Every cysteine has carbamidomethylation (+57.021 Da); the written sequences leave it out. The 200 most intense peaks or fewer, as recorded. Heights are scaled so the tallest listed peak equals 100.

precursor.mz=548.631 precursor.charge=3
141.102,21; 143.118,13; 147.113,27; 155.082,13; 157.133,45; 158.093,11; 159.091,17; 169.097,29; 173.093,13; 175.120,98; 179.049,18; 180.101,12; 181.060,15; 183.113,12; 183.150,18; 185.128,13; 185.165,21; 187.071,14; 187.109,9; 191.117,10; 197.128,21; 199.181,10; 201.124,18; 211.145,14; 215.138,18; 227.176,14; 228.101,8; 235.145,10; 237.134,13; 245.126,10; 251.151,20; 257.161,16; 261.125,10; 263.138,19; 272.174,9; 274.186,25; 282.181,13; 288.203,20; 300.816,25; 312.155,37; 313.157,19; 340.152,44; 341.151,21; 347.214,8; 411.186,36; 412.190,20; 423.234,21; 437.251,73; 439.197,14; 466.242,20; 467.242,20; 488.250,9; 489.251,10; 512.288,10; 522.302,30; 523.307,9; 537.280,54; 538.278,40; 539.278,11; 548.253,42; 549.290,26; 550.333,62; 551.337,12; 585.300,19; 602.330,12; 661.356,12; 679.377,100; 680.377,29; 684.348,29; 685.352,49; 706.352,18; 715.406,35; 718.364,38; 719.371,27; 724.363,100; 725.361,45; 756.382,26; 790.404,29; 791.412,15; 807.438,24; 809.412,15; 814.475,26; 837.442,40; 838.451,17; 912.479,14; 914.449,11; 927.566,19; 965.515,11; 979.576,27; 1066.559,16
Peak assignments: 175.120 -> y1; 274.186 -> y2; 437.251 -> y3; 550.333 -> y4; 679.377 -> y5; 807.438 -> y6; 173.093 -> b2; 423.234 -> b4; 522.302 -> b5; 724.363 -> b7; 837.442 -> b8; 965.515 -> b9; 158.093 -> y1-NH3; 257.161 -> y2-NH3; 661.356 -> y5-H2O; 790.404 -> y6-NH3; 602.330 -> y10-H2O++; 155.082 -> b2-H2O; 706.352 -> b7-H2O; 523.307 -> b5 isotope; 551.337 -> y4 isotope; 680.377 -> y5 isotope; 725.361 -> b7 isotope; 791.412 -> y6-NH3 isotope; 838.451 -> b8 isotope
Candidate: ATIHVSDIQELYVR 99%
Monoisotopic mass: 1642.8679 Da
Species: Rattus norvegicus
Precursor neutral mass: 1642.871 Da

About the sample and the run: Organism: Rattus norvegicus. Sample conditions: strain: Sprague-Dawley; material: liver; treatment: none (standard diet alone); dose: 0 mg/kg body weight; medium: standard diet; time: 12 weeks. Peptides were generated by digestion with trypsin. MS/MS on Q Exactive, fragmentation by HCD.